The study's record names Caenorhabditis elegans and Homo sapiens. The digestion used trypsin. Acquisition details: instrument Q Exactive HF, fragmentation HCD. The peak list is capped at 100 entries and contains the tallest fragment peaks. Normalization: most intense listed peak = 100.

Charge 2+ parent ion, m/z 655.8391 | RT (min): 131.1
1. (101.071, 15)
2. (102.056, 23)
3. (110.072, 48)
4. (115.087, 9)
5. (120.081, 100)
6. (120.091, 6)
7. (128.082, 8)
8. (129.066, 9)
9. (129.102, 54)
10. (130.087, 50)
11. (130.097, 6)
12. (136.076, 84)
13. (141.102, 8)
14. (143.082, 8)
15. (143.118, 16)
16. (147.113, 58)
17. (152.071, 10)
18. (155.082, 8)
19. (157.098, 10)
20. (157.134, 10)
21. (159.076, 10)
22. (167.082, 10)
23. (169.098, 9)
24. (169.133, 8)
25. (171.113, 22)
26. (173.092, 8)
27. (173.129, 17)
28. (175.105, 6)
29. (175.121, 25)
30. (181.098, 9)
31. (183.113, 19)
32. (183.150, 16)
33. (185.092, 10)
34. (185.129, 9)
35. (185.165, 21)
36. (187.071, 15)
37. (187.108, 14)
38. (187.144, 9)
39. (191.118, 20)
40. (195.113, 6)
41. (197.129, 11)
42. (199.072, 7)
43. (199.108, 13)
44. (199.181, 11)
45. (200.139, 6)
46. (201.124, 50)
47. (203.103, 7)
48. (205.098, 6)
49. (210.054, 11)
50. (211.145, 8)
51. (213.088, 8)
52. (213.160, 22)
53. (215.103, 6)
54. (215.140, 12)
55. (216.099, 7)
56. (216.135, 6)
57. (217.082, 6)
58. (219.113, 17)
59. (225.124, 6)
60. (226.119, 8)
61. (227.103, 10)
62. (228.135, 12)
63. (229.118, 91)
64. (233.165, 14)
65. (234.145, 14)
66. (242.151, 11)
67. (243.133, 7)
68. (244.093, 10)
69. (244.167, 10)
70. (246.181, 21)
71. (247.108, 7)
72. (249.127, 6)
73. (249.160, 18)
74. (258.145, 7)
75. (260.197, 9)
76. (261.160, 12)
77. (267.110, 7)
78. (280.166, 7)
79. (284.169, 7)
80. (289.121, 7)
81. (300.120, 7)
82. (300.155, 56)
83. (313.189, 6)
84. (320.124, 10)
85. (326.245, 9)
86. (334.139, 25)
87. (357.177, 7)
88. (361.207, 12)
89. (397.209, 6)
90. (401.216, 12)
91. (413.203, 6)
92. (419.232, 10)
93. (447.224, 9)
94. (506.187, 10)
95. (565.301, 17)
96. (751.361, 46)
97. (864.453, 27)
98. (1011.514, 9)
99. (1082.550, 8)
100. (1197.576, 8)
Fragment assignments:
147.11 y1 +K
246.18 y2 +V
361.21 y3 +D
565.30 y5 +GF
751.36 y7 +GE
864.45 y8 +L
1011.51 y9 +F
1082.55 y10 +A
1197.58 y11 +D
229.12 b2 +ID
300.16 b3 +A
447.22 b4 +F
129.10 y1-H2O
130.09 y1-NH3
201.12 a2
419.23 a4
244.09 int. GEG
320.12 int. GFD
334.14 int. DAF
357.18 int. LGEG
102.06 E immonium
120.08 F immonium
Top hit: IDAFLGEGFDVK
Assignment confidence: 0.99
Formula: C61H91N13O19 | Calculated mass: 1309.6554 Da | Intensity explained: 43% | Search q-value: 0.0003 | Source protein: Uncharacterized protein C45G9.5 (C45G9.5, Q09278) | Protein positions: 254-265 | Protein's organism: Caenorhabditis elegans | Observed mass: 1309.664 Da | Residues the ladder does not order: G6-E7, G8-F9